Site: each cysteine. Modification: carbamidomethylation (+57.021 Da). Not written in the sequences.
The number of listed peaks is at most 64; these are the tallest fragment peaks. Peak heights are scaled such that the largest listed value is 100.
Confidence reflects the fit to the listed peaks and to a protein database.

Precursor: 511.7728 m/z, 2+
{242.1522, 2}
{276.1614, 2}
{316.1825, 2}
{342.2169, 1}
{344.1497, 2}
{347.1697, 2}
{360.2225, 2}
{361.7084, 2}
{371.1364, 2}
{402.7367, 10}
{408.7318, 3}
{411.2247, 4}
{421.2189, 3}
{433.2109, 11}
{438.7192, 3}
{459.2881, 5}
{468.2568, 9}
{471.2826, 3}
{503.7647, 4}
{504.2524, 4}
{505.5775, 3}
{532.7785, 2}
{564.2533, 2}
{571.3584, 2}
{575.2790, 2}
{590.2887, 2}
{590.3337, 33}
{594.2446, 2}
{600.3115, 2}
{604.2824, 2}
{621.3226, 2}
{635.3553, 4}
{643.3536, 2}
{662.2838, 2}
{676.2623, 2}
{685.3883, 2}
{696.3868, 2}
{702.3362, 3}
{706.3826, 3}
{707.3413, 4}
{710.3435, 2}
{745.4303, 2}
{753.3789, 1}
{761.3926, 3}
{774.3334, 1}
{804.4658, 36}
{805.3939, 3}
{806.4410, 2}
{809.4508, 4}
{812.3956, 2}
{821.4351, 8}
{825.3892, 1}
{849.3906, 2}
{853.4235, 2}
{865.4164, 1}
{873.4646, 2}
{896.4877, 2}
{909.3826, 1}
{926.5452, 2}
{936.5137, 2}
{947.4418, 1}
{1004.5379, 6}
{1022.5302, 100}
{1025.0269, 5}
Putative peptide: SMK[hydroxyisobutyryl]MVAAAK, probable
Mods: hydroxyisobutyrylation on K3
Molecular formula: C43H79N11O13S2
Theoretical neutral mass: 1021.5300 Da
Matched intensity: 33%
Backbone bonds with an ion: 7 of 8
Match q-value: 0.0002
Species: Mus musculus
Neutral mass: 1021.531 Da
Order taken from the database: none
Peak annotations: 360.2225: y4, 459.2881: y5, 590.3337: y6, 804.4658: y7, 402.7367: y7++, 468.2568: y8++, 433.2109: b3, 564.2533: b4, 805.3939: b7, 438.7192: b8++, 242.1522: int. VAA

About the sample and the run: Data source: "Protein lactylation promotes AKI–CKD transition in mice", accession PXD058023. Species of origin: Mus musculus. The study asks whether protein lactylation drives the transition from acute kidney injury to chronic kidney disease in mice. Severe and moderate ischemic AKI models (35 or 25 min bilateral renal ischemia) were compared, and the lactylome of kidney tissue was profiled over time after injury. Sample details: material: kidney. The digestion used trypsin. Instrument used: timsTOF Pro. Fragment peaks have been charge-reduced to 1+ wherever their charge could be determined.